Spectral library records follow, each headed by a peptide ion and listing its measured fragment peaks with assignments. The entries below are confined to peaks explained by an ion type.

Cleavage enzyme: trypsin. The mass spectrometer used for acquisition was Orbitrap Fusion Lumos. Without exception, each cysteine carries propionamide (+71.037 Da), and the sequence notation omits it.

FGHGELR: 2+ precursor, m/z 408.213
120.0811 <41%> [imm. F];
158.0928 <8%> [y1-NH3];
167.0933 <12%> [int(GH-CO)];
175.1195 <33%> [y1];
177.1027 <5%> [a2];
187.0716 <3%> [int(GE)];
195.0882 <25%> [int(GH)];
205.0978 <3%> [b2];
252.1100 <2%> [int(GHG)];
271.1774 <12%> [y2-NH3];
288.2040 <89%> [y2];
306.1677 <62%> [y5^2+];
314.1621 <2%> [a3];
334.6786 <18%> [y6^2+];
342.1574 <6%> [b3];
381.1536 <3%> [int(GHGE)];
417.2472 <6%> [y3];
437.2155 <2%> [int(HGEL)];
457.2432 <4%> [y4-NH3];
474.2685 <100%> [y4];
528.2205 <2%> [b5];
611.3270 <13%> [y5];
668.3488 <18%> [y6]
Confidence in the match: confident

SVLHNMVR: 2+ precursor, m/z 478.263
158.0928 <3%> [y1-NH3];
159.1133 <97%> [a2];
175.1195 <27%> [y1];
187.1083 <43%> [b2];
223.1559 <9%> [int(LH-CO)];
246.0894 <7%> [int(NM)];
251.1512 <22%> [int(LH)];
252.1096 <7%> [int(HN)];
257.1618 <3%> [y2-NH3];
274.1885 <5%> [y2];
300.1936 <2%> [b3];
320.1580 <3%> [y5-NH3^2+];
328.6697 <95%> [y5^2+];
345.1631 <2%> [int(NMV)];
365.1948 <4%> [int(LHN)];
376.7015 <3%> [y6-NH3^2+];
383.1524 <3%> [int(HNM)];
385.2124 <45%> [y6^2+];
405.2300 <14%> [y3];
434.7462 <6%> [y7^2+];
469.2552 <2%> [precursor-H2O^2+];
469.7535 <3%> [precursor-NH3^2+];
502.2454 <7%> [y4-NH3];
519.2722 <91%> [y4];
551.2947 <2%> [b5];
639.3049 <8%> [y5-NH3];
656.3306 <100%> [y5];
682.3377 <4%> [b6];
752.3862 <5%> [y6-NH3];
769.4150 <85%> [y6]
Confidence in the match: confident

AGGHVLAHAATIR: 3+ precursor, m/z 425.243
129.0662 <9%> [b2];
158.0930 <6%> [a3];
167.0935 <8%> [int(GH-CO)];
175.1195 <25%> [y1];
181.1088 <6%> [int(AH-CO)];
185.1653 <5%> [int(VL-CO)];
195.0884 <15%> [int(GH)];
209.1040 <12%> [int(AH)];
209.1403 <9%> [int(HV-CO)];
213.1605 <4%> [int(VL)];
237.1357 <6%> [int(HV)];
244.1304 <5%> [int(AAT)];
252.1101 <25%> [int(GGH)];
271.1774 <7%> [y2-NH3];
294.1589 <7%> [int(GHV)];
295.1527 <15%> [a4];
322.1888 <5%> [int(LAH)];
323.1472 <14%> [b4];
334.6972 <27%> [y6^2+];
351.1790 <11%> [int(GGHV)];
363.5506 <11%> [y10^3+];
370.2164 <11%> [y7^2+];
372.2038 <11%> [b8^2+];
382.5573 <5%> [y11^3+];
389.2527 <16%> [y3];
394.2223 <12%> [a5];
401.5656 <10%> [y12^3+];
407.7202 <4%> [b9^2+];
421.2577 <8%> [int(HVLA)];
422.2165 <14%> [b5];
443.2402 <7%> [b10^2+];
460.2900 <57%> [y4];
476.2926 <8%> [y9^2+];
507.3035 <5%> [a6];
531.3271 <100%> [y5];
535.3013 <22%> [b6];
578.3425 <6%> [a7];
606.3387 <26%> [b7];
668.3863 <17%> [y6];
739.4231 <22%> [y7];
852.5056 <25%> [y8];
951.5756 <9%> [y9]
Confidence in the match: confident

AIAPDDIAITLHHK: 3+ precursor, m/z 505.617
130.0865 <6%> [y1-NH3];
147.1129 <8%> [y1];
157.1338 <100%> [a2];
185.1288 <49%> [b2];
256.1664 <7%> [b3];
266.1634 <7%> [y2-H2O];
284.1723 <21%> [y2];
328.1158 <49%> [int(PDD)];
399.1526 <18%> [int(APDD)];
420.5626 <7%> [y11^3+];
421.2335 <16%> [y3];
441.1998 <11%> [int(PDDI)];
512.2372 <24%> [int(PDDIA)];
534.3088 <6%> [y4];
630.3483 <17%> [y11^2+];
635.3662 <30%> [y5];
665.8647 <8%> [y12^2+];
748.4523 <24%> [y6];
819.4909 <43%> [y7];
932.5690 <7%> [y8];
1047.5829 <12%> [y9];
1162.6246 <18%> [y10]
Confidence in the match: confident